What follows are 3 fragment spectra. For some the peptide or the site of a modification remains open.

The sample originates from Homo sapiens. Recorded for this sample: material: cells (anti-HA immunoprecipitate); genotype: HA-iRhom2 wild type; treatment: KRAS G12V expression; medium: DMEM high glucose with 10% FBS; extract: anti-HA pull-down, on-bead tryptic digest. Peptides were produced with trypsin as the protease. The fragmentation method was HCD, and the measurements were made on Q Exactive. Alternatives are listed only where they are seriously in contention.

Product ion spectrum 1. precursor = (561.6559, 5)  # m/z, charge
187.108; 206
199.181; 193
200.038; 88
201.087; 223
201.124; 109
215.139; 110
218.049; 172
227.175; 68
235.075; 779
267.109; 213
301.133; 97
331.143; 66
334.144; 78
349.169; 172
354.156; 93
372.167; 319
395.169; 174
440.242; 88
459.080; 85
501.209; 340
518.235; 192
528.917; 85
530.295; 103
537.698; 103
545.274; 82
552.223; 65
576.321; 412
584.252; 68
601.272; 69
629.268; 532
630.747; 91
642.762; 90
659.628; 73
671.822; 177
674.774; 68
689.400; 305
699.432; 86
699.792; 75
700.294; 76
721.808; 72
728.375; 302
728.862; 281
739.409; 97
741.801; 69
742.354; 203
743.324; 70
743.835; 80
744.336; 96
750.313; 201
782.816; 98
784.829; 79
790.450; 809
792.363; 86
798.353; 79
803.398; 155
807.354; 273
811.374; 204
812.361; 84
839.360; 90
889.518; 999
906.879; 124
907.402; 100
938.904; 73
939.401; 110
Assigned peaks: 354.156: b3-H2O; 372.167: b3; 395.169: internal HEQ; 501.209: b4; 601.272: a5; 629.268: b5; 630.747: y10-NH3^2+; 674.774: y11^2+; 728.862: b13^2+; 739.409: y7-CH4SO; 742.354: b6; 811.374: b7-H2O; 812.361: b7-NH3; 938.904: y16^2+; 939.401: y16^2+ isotope
Interpretation: AYHEQLSVAEITNAC[+57.0215]FEPANQM[+15.9949]VK, carrying a potassium ion in place of a proton (+37.956 Da) at an undetermined site
Est. probability: 40%
Could also be: something else 60%

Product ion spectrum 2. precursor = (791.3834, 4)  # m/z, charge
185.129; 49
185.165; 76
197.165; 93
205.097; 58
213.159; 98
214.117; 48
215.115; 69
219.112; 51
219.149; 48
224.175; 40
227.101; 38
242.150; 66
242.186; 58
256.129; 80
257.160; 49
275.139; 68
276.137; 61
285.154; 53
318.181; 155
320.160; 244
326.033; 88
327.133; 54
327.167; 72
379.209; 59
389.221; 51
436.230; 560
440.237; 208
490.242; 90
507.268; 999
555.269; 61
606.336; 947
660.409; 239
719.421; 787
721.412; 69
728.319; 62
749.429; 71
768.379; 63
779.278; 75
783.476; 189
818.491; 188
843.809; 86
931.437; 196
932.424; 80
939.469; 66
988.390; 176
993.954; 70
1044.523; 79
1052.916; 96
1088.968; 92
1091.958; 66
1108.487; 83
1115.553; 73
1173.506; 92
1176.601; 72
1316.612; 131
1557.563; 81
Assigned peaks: 185.165: internal VL-CO; 205.097: internal GF; 213.159: internal VL; 215.115: y2-NH3; 219.112: internal AF; 224.175: b2-H2O; 242.186: b2; 276.137: internal AGF; 318.181: internal AFV; 320.160: internal TAF; 327.133: internal PND; 379.209: y3; 436.230: y4; 490.242: y5-NH3; 507.268: y5; 606.336: y6; 660.409: b6; 719.421: y7; 818.491: y8; 993.954: b17^2+; 1108.487: b19^2+; 1176.601: y11
Interpretation: KITAFVPNDGC[+57.0215]LNFIEENDEVLVAGFGR plus a calcium ion in place of two protons (+37.947 Da), site not determined
Est. probability: 40%
Could also be: something else 60%

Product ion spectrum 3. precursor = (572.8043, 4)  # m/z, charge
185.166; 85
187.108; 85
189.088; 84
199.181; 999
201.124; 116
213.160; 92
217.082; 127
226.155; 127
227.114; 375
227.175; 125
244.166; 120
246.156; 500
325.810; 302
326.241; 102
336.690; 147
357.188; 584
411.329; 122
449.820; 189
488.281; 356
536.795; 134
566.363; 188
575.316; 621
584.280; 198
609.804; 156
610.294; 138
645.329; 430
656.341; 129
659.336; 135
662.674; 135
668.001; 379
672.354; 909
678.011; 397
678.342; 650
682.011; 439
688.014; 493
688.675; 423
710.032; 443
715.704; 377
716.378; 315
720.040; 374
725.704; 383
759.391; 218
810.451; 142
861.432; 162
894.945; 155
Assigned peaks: 185.166: internal VL-CO; 199.181: a2; 201.124: internal LS; 213.160: internal VL; 227.175: b2; 246.156: y2; 336.690: y6^2+; 357.188: y3-H2O; 488.281: y4; 575.316: y5; 609.804: b11^2+; 659.336: b12^2+; 672.354: y6; 688.014: y19^3+; 725.704: y20^3+; 759.391: y7; 810.451: b7; 861.432: y16^2+
Interpretation: LLSRPQDALEGVVLSPSLEAR with a calcium ion in place of two protons (+37.947 Da) (unlocalised)
Est. probability: 90%
Protein match: ATPase family AAA domain-containing protein 3A (ATAD3A, Q9NVI7); Protein's organism: Homo sapiens